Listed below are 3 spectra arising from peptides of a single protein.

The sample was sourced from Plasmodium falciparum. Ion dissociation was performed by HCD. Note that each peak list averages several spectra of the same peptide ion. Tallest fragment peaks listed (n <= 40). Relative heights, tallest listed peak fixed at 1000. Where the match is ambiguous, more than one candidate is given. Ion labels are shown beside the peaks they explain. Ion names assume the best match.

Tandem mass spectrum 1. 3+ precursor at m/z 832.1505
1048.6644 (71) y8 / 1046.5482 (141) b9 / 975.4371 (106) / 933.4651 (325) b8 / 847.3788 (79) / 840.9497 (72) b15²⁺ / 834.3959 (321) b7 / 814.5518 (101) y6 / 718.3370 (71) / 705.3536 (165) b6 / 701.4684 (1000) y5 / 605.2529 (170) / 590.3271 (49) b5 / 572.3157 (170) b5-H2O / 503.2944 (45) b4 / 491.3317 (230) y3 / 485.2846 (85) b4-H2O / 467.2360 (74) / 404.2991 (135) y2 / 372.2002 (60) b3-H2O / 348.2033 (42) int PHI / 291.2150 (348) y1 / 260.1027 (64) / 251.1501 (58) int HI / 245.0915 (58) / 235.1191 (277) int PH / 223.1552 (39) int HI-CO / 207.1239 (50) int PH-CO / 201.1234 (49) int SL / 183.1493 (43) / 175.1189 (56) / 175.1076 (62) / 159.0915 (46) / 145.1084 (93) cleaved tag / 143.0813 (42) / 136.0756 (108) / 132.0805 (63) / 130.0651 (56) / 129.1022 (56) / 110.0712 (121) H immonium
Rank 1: (+144.10)-ASSLSDEVLISLSPHIPISIK(+144.10)
How sure: confident

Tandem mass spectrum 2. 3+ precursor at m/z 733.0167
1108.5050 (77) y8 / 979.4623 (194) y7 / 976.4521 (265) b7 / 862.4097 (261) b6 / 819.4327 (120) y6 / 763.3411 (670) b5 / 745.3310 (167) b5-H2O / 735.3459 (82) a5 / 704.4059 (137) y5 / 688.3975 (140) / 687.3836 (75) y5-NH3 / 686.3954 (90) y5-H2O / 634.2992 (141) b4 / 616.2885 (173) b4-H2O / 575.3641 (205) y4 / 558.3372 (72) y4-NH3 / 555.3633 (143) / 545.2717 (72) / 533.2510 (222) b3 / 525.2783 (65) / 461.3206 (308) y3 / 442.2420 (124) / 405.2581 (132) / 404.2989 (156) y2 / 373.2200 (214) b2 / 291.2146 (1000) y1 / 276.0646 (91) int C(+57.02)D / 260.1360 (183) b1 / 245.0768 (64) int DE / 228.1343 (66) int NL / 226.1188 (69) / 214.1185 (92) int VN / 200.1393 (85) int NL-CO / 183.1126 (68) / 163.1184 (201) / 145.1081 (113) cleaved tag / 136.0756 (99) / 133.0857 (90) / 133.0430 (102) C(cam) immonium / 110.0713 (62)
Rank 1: (+144.10)-DIC(+57.02)TEVNLEC(+57.02)DENGIK(+144.10)
How sure: confident

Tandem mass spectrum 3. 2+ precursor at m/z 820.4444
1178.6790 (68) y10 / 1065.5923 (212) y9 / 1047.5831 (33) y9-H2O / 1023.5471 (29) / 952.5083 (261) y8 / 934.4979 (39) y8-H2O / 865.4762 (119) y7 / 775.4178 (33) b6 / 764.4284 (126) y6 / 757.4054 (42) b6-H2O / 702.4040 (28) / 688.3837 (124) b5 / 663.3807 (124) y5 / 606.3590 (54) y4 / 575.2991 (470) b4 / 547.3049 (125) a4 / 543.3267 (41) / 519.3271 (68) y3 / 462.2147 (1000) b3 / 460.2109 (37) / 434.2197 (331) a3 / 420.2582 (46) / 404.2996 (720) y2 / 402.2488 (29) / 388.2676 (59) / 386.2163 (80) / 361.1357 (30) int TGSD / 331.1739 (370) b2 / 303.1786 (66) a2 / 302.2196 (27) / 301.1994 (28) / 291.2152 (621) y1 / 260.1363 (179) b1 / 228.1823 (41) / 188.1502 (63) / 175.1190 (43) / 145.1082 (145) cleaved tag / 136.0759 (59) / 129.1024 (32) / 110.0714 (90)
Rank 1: (+144.10)-DAMILSTTGSDIK(+144.10)
How sure: confident

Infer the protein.
Proliferating cell nuclear antigen 2 (PCNA2, Q7KQJ9).

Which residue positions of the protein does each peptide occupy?
DICTEVNLECDENGIK (20-35), DAMILSTTGSDIK (170-182), ASSLSDEVLISLSPHIPISIK (217-237).

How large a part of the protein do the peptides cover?
50/264 residues (19%).